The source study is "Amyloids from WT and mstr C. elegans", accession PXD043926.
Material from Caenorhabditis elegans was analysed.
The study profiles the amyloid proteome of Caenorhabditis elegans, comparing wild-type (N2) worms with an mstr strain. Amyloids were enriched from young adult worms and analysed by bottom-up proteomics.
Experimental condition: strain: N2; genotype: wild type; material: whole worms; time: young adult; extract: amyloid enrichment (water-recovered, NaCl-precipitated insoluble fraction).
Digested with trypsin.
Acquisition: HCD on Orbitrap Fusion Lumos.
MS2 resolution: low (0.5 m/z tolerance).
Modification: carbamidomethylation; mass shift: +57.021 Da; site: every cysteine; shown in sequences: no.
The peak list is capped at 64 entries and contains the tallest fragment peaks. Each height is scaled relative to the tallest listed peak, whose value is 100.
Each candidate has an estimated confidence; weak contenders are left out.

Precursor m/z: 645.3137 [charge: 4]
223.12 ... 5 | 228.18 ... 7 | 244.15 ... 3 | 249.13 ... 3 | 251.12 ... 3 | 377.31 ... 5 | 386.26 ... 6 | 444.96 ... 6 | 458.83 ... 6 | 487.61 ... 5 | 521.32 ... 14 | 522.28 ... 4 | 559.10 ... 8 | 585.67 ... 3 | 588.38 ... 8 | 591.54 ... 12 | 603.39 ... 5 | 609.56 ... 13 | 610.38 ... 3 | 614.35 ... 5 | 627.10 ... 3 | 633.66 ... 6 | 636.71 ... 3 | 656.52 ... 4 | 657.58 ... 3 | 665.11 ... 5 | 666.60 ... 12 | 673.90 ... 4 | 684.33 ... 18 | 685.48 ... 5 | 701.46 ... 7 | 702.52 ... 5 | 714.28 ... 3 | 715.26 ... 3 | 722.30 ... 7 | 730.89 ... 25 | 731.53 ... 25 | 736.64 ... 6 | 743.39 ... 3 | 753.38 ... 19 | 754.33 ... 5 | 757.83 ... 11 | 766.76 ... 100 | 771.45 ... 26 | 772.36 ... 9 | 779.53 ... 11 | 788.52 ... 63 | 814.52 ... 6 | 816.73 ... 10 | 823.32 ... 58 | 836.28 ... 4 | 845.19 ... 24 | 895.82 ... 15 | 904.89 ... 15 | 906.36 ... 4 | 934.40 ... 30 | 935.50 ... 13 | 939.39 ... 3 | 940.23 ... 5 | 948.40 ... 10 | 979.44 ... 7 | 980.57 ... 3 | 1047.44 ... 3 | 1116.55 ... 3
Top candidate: RGYSGYSYLANETHYDITSRPK
Reliability: confident, 99%
Mass error: +0.3 ppm
Explained intensity: 55%
Bonds covered: 12 of 21
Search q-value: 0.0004
Protein's organism: Caenorhabditis elegans
Fragment assignments:
ion	m/z
b3	377.31
b7^2	386.26
b5	521.32
b5+i	522.28
y5	588.38
y10^2	609.56
y11^2	673.90
b6	684.33
b6+i	685.48
y6	701.46
y12^2	730.89
a7	743.39
b7-H2O	753.38
y13^2	766.76
b7	771.45
b7+i	772.36
y14^2	823.32
y15^2	904.89
b8	934.40
b8+i	935.50
y16^2	948.40
b9	1047.44
y9	1116.55